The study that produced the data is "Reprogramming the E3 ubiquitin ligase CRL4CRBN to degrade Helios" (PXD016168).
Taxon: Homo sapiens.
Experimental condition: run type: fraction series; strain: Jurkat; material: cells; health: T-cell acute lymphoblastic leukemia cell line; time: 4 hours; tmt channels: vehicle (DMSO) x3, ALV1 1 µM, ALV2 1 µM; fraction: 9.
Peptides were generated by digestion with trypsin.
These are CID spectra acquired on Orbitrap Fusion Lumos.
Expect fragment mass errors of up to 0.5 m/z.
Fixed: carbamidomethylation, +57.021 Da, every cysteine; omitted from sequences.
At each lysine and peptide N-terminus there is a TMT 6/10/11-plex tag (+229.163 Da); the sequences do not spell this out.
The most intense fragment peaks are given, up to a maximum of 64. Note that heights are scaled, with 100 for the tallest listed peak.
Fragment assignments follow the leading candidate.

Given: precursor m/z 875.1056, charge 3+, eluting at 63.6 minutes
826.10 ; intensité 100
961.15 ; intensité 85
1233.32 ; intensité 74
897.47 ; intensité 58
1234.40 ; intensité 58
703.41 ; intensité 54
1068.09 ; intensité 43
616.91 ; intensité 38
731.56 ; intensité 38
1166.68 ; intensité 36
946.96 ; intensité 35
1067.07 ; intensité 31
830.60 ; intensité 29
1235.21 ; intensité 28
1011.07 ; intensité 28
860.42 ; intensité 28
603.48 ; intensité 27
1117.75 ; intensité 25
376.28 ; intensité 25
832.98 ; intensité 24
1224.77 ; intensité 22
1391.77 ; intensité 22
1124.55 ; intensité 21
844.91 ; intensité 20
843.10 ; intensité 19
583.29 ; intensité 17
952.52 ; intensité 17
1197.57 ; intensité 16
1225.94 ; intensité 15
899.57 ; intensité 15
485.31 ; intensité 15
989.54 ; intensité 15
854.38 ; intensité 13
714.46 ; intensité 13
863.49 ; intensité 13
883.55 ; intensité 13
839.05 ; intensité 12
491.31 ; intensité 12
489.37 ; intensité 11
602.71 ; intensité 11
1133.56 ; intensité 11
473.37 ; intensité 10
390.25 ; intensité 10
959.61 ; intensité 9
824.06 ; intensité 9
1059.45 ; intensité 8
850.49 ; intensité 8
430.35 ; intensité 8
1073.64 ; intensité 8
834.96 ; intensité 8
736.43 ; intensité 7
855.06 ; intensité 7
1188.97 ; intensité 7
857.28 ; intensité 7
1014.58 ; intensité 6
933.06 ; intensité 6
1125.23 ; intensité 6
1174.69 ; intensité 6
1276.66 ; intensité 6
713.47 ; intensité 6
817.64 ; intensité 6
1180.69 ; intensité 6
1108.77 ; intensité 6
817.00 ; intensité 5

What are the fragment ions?
y1 376.28
b1 390.25
b5²⁺ 430.35
b2-H2O 473.37
y2 489.37
b2 491.31
y3 603.48
b8²⁺ 616.91
b4 703.41
y4-H2O 713.47
y4-NH3 714.46
y4 731.56
b12-H2O²⁺ 824.06
y5 830.60
b12²⁺ 832.98
b13²⁺ 897.47
b14²⁺ 946.96
y6 959.61
y14²⁺ 961.15
b6-NH3 989.54
b15²⁺ 1011.07
y16²⁺ 1067.07
b16²⁺ 1068.09
y7 1073.64
y17-H2O²⁺ 1108.77
y17²⁺ 1117.75
b17²⁺ 1124.55
y8 1174.69
y10 1391.77

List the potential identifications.
CTPDRFPEGCTNEVQNIK
Posterior probability: 99%
Alternatives: -

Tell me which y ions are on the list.
y1, y2, y3, y4, y5, y6, y7, y8, y10, y14, y16 and y17.